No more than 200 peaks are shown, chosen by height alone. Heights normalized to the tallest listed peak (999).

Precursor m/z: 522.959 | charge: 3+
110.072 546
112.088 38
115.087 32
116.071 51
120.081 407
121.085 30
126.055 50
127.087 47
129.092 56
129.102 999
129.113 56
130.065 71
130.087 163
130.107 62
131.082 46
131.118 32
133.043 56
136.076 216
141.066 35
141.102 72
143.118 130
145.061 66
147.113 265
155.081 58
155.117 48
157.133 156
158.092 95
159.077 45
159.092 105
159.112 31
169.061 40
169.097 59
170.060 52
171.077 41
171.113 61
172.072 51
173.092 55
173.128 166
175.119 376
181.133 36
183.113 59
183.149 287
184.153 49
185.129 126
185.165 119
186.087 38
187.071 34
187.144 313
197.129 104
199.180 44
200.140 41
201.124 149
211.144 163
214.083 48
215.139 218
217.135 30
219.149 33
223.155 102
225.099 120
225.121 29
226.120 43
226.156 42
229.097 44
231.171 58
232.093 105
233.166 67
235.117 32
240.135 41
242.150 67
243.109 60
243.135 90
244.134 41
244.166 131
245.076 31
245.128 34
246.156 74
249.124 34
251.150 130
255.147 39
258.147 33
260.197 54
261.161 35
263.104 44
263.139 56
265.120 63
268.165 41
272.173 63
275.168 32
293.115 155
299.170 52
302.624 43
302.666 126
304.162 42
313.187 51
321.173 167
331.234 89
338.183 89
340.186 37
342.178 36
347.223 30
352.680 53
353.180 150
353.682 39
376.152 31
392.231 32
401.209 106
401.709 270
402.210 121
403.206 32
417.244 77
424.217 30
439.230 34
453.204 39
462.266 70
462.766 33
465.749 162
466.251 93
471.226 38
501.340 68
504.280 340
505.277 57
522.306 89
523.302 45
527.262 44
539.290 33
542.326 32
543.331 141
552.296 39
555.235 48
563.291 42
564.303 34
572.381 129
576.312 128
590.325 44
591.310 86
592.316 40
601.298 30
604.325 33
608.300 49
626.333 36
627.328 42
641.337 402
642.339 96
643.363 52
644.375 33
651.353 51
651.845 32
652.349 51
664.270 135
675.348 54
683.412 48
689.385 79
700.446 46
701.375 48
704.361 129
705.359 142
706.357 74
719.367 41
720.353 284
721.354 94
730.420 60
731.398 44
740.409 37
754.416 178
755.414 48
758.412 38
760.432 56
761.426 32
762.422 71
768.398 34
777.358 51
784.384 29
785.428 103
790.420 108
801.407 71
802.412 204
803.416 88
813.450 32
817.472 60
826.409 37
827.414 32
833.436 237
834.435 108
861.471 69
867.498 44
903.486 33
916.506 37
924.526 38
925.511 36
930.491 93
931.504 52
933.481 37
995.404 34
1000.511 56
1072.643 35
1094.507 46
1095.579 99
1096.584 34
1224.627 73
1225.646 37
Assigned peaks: 175.119 = y1 +R, 304.162 = y2 +E, 417.244 = y3 +L, 504.280 = y4 +S, 641.337 = y5 +H, 321.173 = y5^2+, 754.416 = y6 +I, 867.498 = y7 +L, 924.526 = y8 +G, 1095.579 = y10 +GN, 1224.627 = y11 +E, 813.450 = b8, 158.092 = y1-NH3, 539.290 = y10-H2O^2+, 110.072 = imm(H), 112.088 = imm(R-NH3), 129.113 = imm(R), 642.339 = y5 isotope, 755.414 = y6 isotope, 1096.584 = y10 isotope
ID: KTLEGNGLIHSLER (99%)
Molecular formula: C67H115N21O22
Monoisotopic mass: 1565.8526 Da
Bond coverage: 10 of 13
Order not fixed by the main ion series: K1-L3, G5-N6

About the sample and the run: The origin of the sample is Echinococcus multilocularis. The sample: material: metacestode vesicle tissue; method: nanoLC C18, Q Exactive, data-dependent label-free. Proteolytic enzyme: trypsin. These are HCD spectra.